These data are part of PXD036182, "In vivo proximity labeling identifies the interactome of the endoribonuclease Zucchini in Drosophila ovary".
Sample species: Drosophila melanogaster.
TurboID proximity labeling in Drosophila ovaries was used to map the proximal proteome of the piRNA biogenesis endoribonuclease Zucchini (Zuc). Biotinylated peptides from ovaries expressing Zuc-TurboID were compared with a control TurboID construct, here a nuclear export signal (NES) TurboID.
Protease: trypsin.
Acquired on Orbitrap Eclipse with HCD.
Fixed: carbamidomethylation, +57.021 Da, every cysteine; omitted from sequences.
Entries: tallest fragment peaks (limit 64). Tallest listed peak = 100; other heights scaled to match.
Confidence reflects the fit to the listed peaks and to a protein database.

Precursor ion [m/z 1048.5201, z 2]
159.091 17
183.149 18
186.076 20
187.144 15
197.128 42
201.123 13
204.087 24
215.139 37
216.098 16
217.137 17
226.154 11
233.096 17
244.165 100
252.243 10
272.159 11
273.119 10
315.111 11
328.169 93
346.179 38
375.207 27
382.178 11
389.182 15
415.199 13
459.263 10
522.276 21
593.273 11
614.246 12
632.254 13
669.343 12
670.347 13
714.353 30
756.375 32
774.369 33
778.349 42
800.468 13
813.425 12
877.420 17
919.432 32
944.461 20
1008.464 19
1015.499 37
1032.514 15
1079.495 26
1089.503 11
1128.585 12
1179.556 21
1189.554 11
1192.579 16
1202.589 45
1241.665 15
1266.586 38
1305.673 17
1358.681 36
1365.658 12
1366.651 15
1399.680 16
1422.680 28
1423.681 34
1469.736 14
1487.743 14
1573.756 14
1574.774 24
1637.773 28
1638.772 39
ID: ITMLSQGVSM[+15.9949]LYSFFMPK
Confidence: firm
Also possible: nothing close
Modifications: oxidation on M10
Calculated mass: 2095.0192 Da
Precursor error: +3.1 ppm
Bond coverage: 14 of 17
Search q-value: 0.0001
Precursor neutral mass: 2095.026 Da
Matched peaks: y2 at 244.165; b3-H2O at 328.169; y10-CH4SO at 1202.589; b2-H2O at 197.128; y14 isotope at 1638.772; b3 at 346.179; y10 at 1266.586; b2 at 215.139; y8-NH3 at 1015.499; y12-CH4SO at 1358.681; y12 isotope at 1423.681; y6 at 756.375; y7 at 919.432; b7-NH3 at 714.353; y14 at 1637.773; y12 at 1422.680; y3 at 375.207; y4 at 522.276; y9 at 1179.556; internal-TM at 233.096; internal-SQ at 216.098; a2 at 187.144; y8 at 1032.514; y11 isotope at 1366.651; internal-LS at 201.123; y5 at 669.343; y11 at 1365.658; b8-NH3 at 813.425; y2-H2O at 226.154; internal-SFF at 382.178; b4 at 459.263; internal-SQG at 273.119